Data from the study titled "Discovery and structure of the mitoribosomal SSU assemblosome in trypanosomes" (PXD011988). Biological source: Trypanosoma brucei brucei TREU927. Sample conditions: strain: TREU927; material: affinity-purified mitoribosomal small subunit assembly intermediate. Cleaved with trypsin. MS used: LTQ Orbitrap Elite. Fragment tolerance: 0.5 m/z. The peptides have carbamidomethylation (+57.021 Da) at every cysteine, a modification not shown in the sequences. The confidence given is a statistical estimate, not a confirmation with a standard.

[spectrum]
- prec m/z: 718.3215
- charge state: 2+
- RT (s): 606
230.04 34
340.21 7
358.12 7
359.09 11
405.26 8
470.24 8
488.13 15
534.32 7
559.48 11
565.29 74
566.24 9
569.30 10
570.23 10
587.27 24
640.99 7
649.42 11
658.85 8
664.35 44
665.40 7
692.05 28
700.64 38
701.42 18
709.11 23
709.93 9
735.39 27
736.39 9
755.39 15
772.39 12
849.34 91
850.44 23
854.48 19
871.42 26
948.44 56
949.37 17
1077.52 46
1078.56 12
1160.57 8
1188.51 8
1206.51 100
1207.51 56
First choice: TQEEVNAVCEEK (confidence 99%)
Mods: only the fixed ones | Calculated mass: 1434.6297 Da | Precursor mass error: -0.9 ppm | Matched intensity: 84% | Measured neutral mass: 1434.628 Da | Stretches of unproven order: T1-Q2, E11-K12
Matched peaks:
y3 405.26
y4 565.29
y5 664.35
y6 735.39
y7 849.34
y8 948.44
y9 1077.52
y10 1206.51
b2 230.04
b3 359.09
b4 488.13
b5 587.27
b7 772.39
b8 871.42
b10 1160.57
y10-H2O 1188.51
y11-H2O++ 658.85
b4-H2O 470.24
b5-H2O 569.30
b7-NH3 755.39
b8-NH3 854.48
precursor-H2O++ 709.11
y4 M+1 566.24
y5 M+1 665.40
y6 M+1 736.39
y7 M+1 850.44
y8 M+1 949.37
y9 M+1 1078.56
y10 M+1 1207.51